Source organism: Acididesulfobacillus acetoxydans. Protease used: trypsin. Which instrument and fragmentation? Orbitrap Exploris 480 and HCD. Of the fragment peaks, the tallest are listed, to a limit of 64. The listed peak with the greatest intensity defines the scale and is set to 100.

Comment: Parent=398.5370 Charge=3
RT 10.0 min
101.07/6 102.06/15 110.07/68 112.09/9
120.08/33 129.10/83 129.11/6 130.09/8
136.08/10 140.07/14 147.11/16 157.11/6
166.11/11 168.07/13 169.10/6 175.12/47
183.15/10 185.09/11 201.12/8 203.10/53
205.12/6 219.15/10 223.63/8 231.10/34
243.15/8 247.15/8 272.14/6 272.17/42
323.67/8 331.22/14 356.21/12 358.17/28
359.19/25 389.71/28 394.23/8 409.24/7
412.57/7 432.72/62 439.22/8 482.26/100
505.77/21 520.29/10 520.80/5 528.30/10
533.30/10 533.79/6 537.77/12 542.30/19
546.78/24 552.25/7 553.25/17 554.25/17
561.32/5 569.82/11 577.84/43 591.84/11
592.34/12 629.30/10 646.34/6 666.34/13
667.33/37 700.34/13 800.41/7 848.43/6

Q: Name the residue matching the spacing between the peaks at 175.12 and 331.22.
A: It works out to 156.10, which fits arginine (R) (residue mass 156.10).

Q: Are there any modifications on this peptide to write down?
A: No modifications to list.

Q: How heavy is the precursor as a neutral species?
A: The m/z less the proton mass (1.00728), all multiplied by 3, is 1192.589 Da.

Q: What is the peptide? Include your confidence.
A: TEVFAAEDRR
Conf.: near certain, 99%

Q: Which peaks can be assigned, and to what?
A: 102.06 -> immonium E | 112.09 -> immonium R-NH3 | 120.08 -> immonium F | 129.11 -> immonium R | 157.11 -> y1-H2O+ | 166.11 -> y2++ | 175.12 -> y1+ | 203.10 -> a2+ | 223.63 -> y3++ | 231.10 -> b2+ | 323.67 -> y5++ | 331.22 -> y2+ | 359.19 -> y6++ | 432.72 -> y7++ | 482.26 -> y8++ | 537.77 -> y9-H2O++ | 546.78 -> y9++ | 629.30 -> y5-NH3+ | 646.34 -> y5+ | 700.34 -> y6-NH3+

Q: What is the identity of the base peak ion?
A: The peak at m/z 482.26 is assigned to y8++, which represents the last 8 residues (VFAAEDRR), charge 2+.

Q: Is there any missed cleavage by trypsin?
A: 1, after R9.